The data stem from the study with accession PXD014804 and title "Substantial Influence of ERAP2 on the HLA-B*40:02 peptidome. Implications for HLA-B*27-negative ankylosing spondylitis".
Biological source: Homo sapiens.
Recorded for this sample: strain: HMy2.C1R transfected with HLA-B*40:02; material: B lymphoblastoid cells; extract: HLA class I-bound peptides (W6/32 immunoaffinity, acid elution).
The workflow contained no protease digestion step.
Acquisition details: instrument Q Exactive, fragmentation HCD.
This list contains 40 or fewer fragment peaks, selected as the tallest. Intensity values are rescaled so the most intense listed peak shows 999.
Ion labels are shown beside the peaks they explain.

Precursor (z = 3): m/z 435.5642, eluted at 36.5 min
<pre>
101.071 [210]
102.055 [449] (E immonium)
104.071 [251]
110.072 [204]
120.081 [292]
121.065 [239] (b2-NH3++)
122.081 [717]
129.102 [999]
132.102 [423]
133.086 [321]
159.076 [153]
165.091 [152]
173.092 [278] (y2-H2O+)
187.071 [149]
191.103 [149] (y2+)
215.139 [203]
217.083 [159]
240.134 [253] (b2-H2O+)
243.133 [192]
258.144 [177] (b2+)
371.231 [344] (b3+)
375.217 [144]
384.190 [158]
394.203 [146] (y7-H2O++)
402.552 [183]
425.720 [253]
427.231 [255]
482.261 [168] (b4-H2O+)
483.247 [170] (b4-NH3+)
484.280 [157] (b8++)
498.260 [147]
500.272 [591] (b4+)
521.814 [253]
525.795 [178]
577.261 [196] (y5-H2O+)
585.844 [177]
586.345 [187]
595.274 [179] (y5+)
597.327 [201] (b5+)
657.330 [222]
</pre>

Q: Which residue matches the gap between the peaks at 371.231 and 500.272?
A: The distance between the peaks is 129.041, which fits the residue mass of glutamate (E), 129.043.

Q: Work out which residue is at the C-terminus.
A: Alanine (A).

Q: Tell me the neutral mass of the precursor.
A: In daltons, 1303.671, from (m/z − 1.00728) × 3.

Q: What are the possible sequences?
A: KELEPLKEM(ox)TA
Match confidence: very likely, 95%

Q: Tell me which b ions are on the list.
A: b2, b3, b4, b5 and b8.

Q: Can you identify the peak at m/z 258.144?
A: m/z 258.144 corresponds to b2+, i.e. the first 2 residues (KE), charge 1+.

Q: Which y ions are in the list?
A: y2 and y5.